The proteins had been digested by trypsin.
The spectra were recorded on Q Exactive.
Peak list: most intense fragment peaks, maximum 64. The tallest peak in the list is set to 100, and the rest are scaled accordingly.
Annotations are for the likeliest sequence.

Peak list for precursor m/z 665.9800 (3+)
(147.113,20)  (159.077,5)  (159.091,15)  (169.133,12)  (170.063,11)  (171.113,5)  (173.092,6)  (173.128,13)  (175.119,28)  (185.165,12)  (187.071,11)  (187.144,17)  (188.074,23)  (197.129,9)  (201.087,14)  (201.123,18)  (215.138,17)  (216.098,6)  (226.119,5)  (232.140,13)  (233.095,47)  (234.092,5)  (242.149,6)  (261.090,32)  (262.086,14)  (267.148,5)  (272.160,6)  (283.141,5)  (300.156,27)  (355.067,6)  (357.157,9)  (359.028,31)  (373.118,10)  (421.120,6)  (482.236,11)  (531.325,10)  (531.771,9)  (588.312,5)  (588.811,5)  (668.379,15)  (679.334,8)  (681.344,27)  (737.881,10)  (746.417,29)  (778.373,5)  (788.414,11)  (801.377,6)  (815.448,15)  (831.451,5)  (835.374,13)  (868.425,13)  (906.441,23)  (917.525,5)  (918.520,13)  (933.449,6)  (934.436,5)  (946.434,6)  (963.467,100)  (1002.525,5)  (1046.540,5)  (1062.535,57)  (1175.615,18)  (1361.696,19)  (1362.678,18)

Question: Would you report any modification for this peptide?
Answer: Yes. On the peptide: carbamidomethylation on C3 and carbamidomethylation on C11.

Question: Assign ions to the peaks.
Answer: y1 147.113, y7 746.417, y8 906.441, y9 963.467, y9(2+) 482.236, y10 1062.535, y10(2+) 531.771, y11 1175.615, y11(2+) 588.312, y13(2+) 681.344, y14(2+) 737.881, y15(2+) 788.414, y16(2+) 868.425, b2 261.090, b3 421.120, y9-17 946.434, a2 233.095, int. GE-28 159.077, int. LG 171.113, int. GE 187.071, int. TL-28 187.144, int. TL-18 197.129, int. TL 215.138, int. C[+57.0215]T-28 234.092, int. C[+57.0215]T 262.086, int. TLG 272.160, int. LGE 300.156, y11(2+)+i 588.811

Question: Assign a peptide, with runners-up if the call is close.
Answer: MEC[+57.0215]TLGEIVGC[+57.0215]GSGRIEK (confident)

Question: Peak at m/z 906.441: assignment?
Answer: Peak at m/z 906.441, assigned y8: the last 8 residues (CGSGRIEK), charge 1+.

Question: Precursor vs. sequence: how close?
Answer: The deviation from the calculated m/z of 665.9814 is -2.1 ppm.

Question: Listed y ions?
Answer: y1, y7, y8, y9, y10, y11, y13, y14, y15 and y16.

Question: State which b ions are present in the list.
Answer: b2 and b3.